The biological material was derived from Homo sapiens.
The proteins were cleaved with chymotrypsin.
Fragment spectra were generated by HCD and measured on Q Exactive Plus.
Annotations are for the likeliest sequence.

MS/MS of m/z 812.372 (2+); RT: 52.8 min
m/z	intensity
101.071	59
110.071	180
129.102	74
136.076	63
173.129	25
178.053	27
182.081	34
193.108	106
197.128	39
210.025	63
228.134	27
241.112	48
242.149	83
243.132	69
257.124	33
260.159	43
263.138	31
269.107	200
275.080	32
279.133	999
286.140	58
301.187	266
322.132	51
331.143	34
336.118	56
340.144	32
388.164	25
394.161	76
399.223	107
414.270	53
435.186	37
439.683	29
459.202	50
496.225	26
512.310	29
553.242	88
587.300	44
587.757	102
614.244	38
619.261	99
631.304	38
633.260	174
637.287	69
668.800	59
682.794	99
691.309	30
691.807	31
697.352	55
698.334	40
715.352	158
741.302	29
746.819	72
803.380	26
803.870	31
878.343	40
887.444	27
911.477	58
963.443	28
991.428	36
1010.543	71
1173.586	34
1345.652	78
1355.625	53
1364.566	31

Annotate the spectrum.
260.159 → y2
1355.625 → y12
269.107 → b2
340.144 → b3
741.302 → b7
878.343 → b8
439.683 → b8^2+
991.428 → b9
496.225 → b9^2+
553.242 → b10^2+
633.260 → b11^2+
1364.566 → b12
682.794 → b12^2+
746.819 → b13^2+
242.149 → y2-18
243.132 → y2-17
322.132 → b3-18
241.112 → a2
963.443 → a9
803.380 → precursor-18^2+
803.870 → precursor-17^2+
388.164 → internal LNC(cam)
101.071 → immonium Q
110.071 → immonium H

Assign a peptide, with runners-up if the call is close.
  HMATQGDHLNC(cam)VQL - 0.99
Probable co-eluting peptide: MAQQKQPVVYGDPY [z=2] - y1 182.081, y2 279.133, b3 331.143, y3 394.161, b4 459.202, y5 614.244, b6 715.352, b8 911.477, b9 1010.543, b12 1345.652